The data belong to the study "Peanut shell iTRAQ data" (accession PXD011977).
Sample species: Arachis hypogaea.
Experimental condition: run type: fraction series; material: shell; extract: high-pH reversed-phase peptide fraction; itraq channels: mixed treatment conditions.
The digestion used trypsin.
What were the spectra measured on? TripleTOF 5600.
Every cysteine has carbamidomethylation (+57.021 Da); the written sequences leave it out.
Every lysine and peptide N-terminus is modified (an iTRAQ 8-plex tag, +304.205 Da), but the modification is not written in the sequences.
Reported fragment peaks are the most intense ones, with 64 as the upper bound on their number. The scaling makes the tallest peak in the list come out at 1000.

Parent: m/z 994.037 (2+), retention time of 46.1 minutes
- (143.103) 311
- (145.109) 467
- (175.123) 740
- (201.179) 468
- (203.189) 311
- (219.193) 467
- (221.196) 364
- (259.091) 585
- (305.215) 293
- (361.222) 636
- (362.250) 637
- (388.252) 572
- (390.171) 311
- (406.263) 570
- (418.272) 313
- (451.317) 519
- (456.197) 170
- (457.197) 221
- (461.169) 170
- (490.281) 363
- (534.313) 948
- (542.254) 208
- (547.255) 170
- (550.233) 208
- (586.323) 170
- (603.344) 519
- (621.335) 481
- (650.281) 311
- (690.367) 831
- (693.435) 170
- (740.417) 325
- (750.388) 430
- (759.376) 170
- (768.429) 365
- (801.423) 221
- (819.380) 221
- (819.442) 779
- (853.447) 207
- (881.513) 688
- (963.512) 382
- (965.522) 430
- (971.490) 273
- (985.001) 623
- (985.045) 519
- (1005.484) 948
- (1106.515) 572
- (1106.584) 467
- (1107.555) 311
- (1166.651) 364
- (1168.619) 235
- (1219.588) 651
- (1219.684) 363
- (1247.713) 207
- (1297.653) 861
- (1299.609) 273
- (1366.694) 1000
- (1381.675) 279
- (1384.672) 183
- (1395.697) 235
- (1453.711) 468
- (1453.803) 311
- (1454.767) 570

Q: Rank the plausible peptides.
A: TQSFLTWESLESVR
Confidence: 99%

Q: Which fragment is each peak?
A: 361.22 = y3, 603.34 = y5, 690.37 = y6, 1005.48 = y8, 1366.69 = y11, 1453.71 = y12, 406.26 = b1, 534.31 = b2, 621.34 = b3, 768.43 = b4, 881.51 = b5, 1168.62 = b7, 1297.65 = b8, 1384.67 = b9, 586.32 = y5-NH3, 801.42 = y7-H2O, 965.52 = b6-NH3, 740.42 = a4, 985.00 = p-H2O++

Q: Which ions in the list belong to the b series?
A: b1, b2, b3, b4, b5, b7, b8 and b9.

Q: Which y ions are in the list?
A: y3, y5, y6, y8, y11 and y12.

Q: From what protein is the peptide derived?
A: Isopropylmalate dehydrogenase-like domain-containing protein (Ahy_A02g005503, A0A445E6U6), residues 82 to 95; the same sequence is also encoded elsewhere (other genes: 4).